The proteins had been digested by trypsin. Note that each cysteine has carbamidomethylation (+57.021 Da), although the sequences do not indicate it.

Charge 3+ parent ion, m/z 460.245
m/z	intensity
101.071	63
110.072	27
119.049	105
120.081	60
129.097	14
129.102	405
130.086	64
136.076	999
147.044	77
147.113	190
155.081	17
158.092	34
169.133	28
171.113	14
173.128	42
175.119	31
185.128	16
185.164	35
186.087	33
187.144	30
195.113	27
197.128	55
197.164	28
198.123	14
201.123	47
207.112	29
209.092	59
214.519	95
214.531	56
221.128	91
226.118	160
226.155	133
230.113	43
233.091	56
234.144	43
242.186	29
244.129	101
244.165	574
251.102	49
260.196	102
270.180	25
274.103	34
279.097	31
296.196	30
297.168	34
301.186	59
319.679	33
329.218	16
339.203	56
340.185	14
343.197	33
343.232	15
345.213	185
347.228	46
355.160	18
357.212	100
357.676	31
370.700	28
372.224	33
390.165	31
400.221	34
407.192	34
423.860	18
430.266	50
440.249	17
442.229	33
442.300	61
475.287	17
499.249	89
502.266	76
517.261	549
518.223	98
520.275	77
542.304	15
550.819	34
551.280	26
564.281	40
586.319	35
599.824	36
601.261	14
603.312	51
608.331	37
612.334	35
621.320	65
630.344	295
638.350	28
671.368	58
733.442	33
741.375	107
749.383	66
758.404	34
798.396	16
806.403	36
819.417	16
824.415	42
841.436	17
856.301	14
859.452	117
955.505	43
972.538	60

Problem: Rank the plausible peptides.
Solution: YDKLTQLGDTPK
Estimated probability: 0.99

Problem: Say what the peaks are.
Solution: y(1) +K 147.113; y(2) +P 244.165; y(3) +T 345.213; y(5) +GD 517.261; y(6) +L 630.344; y(7) +Q 758.404; y(8) +T 859.452; y(9) +L 972.538; y(10)^2+ +K 550.819; y(11)^2+ +D 608.331; b(2) +YD 279.097; b(3) +K 407.192; b(4) +L 520.275; b(5) +T 621.320; b(6) +Q 749.383; y(1)-H2O 129.102; y(1)-NH3 130.086; y(2)-H2O 226.155; y(4)-H2O 442.229; y(5)-H2O 499.249; y(6)-H2O 612.334; y(7)-NH3 741.375; y(7)-H2O^2+ 370.700; y(8)-H2O 841.436; y(9)-NH3 955.505; y(10)-NH3^2+ 542.304; y(11)-NH3^2+ 599.824; b(3)-NH3 390.165; b(4)-H2O 502.266; b(5)-H2O 603.312; a(2) 251.102; internal LG 171.113; internal TQ 230.113; internal KL 242.186; internal DK 244.129; internal GDT 274.103; internal LTQ 343.197; internal KLT 343.232; internal DKL 357.212; internal TQLG 400.221; immonium Q 101.071; immonium Y 136.076

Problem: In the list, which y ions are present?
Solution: y1, y2, y3, y5, y6, y7, y8, y9, y10 and y11.

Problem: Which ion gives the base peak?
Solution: The peak at m/z 136.076 is assigned to immonium Y, which represents the immonium ion of tyrosine.

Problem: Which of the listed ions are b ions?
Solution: b2, b3, b4, b5 and b6.